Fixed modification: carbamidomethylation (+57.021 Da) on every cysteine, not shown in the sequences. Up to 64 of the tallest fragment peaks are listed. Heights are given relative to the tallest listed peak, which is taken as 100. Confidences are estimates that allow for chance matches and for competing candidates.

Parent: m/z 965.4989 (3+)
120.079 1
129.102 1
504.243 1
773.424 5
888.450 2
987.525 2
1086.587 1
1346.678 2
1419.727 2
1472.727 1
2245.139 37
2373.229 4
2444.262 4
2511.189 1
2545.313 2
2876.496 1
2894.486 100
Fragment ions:
y8 773.424
y9 +D 888.450
y10 +V 987.525
y11 +V 1086.587
y13 +WF 1419.727
y20 2245.139
y21 +K 2373.229
y22 +A 2444.262
y23 +T 2545.313
y24²⁺ +F 1346.678
b5-H2O 504.243
precursor 2894.486
imm F 120.079
First choice: TTFTAKPETVQRDWFVVDAAGQTLGR - probable
Molecular formula: C129H200N36O40
Theoretical neutral mass: 2893.4723 Da
Backbone bonds with an ion: 10 of 25
Precursor neutral mass: 2893.475 Da

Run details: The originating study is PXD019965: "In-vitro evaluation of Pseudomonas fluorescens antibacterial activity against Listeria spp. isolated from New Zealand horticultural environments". Species: Pseudomonas fluorescens. Recorded for this sample: material: cells; medium: BHI broth; time: 24 h growth; extract: whole-cell lysate, tryptic digest. Proteins were subjected to digestion with trypsin. Mass spectrometer used: TripleTOF 6600.